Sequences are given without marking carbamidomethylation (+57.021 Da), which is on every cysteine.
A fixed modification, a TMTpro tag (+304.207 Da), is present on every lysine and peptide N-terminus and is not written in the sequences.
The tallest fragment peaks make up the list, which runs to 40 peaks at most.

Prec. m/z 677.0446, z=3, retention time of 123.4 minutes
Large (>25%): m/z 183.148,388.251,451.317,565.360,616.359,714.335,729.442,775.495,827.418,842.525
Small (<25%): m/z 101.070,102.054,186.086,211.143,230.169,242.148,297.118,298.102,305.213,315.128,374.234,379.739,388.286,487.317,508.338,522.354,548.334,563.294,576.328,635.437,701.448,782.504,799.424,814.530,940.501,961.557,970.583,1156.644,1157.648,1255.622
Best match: S[Phospho]LELIQGEPLNK
Confidence: 98%
PTMs: phosphorylation on S1
Molecular formula: C75[13C]14H152N17[15N]4O29P
Theoretical neutral mass: 2028.1154 Da
Share of listed intensity explained: 86%
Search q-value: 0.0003
Order taken from the database: S1-E3, G7-E8, P9-L10
Peaks accounted for: 101.070 (Imm-Q), 102.054 (Imm-E), 183.148 (PL-CO internal), 186.086 (QG internal), 211.143 (PL internal), 242.148 (IQ internal), 297.118 (QGE-H2O internal), 305.213 (intact tag), 315.128 (QGE internal), 379.739 (y4-NH3²⁺), 388.251 (y4²⁺), 451.317 (y1), 487.317 (b2-H3PO4), 548.334 (y2-NH3), 565.360 (y2), 616.359 (b3-H3PO4), 714.335 (b3), 729.442 (b4-H3PO4), 775.495 (y4), 799.424 (a4), 827.418 (b4), 842.525 (b5-H3PO4), 940.501 (b5), 961.557 (y6), 970.583 (b6-H3PO4), 1156.644 (b8-H3PO4), 1157.648 (b8-H3PO4 isotope)

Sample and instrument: Sample conditions: fraction: 1. Protein cleavage by trypsin. Ions fragmented via HCD.